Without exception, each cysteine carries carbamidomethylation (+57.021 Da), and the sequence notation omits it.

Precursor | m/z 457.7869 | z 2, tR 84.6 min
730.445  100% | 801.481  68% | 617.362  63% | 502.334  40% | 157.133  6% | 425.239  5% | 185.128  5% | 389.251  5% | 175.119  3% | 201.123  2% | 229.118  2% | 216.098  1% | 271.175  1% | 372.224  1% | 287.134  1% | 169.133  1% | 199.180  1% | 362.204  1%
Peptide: LALN[Deamidated]LTLR, confident, 99%
Modified residues: deamidation on N4
Elemental formula: C41H75N11O12
Precursor mass error: -0.5 ppm
Share of listed intensity explained: 96%
Bond coverage: 6 of 7
Protein: Laminin subunit beta-2 (LAMB2, P55268)
Residues: 1305-1312
Neutral mass: 913.559 Da
Order taken from the database: T6-L7
Fragment assignments: 157.133 a2, 175.119 y1, 185.128 b2, 201.123 internal-LN[Deamidated]-CO, 229.118 internal-LN[Deamidated], 271.175 y2-NH3, 372.224 y3-NH3, 389.251 y3, 502.334 y4, 617.362 y5, 730.445 y6, 801.481 y7

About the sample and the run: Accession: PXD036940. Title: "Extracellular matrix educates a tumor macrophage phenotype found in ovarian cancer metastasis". Biological source: Homo sapiens. Conditions of this sample: clinical group: ovarian cancer metastasis; extract: ECM enrichment, urea solubilization, trypsin digest. Proteins were cut into peptides with trypsin. Mass spectrometer used: Q Exactive.